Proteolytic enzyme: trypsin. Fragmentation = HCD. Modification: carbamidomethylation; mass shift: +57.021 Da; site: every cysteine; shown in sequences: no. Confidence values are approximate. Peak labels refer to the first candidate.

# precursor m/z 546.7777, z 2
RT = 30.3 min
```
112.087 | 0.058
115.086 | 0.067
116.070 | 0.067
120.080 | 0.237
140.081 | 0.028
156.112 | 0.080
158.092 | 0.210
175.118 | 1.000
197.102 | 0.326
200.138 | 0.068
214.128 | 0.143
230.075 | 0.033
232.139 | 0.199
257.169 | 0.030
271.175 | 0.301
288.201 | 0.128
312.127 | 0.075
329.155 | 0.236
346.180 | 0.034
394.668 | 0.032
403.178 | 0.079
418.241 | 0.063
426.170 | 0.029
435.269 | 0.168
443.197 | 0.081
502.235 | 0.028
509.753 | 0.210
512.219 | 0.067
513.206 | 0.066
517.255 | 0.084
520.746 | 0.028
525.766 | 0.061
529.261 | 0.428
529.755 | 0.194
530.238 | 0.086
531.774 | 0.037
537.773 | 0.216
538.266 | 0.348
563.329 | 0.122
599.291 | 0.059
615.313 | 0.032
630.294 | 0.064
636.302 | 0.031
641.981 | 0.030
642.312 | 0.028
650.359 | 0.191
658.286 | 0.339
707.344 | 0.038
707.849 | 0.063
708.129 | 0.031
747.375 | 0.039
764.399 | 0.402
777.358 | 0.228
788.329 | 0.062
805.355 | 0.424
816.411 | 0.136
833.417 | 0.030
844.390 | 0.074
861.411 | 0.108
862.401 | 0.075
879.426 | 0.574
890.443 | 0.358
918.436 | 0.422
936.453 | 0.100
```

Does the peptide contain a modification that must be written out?
Nope.

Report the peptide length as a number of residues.
The peptide has 9 residues.

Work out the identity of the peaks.
112.087	immonium R-NH3
120.080	immonium F
158.092	y1-NH3
175.118	y1
197.102	b2-NH3
214.128	b2
230.075	internal-DN
271.175	y2-NH3
288.201	y2
312.127	b3-NH3
329.155	b3
394.668	b7-NH3^2+
403.178	b7^2+
418.241	y3-NH3
426.170	b4-NH3
435.269	y3
443.197	b4
509.753	y8-NH3^2+
512.219	b5-H2O
513.206	b5-NH3
537.773	prec-H2O^2+
538.266	prec-NH3^2+
563.329	y4
630.294	a6
650.359	y5
658.286	b6
747.375	y6-NH3
764.399	y6
777.358	a7
788.329	b7-NH3
805.355	b7
861.411	y7-H2O
862.401	y7-NH3
879.426	y7
890.443	a8
918.436	b8

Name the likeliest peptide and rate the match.
1. GRDNSQFLR (prob. 99%)

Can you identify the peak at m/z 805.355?
The ion b7 accounts for m/z 805.355: the first 7 residues (GRDNSQF), charge 1+.

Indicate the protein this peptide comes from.
Arf-GAP with dual PH domain-containing protein 2 (ADAP2, Q9NPF8), residues 143 to 151.

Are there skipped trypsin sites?
The count is 1, after R2.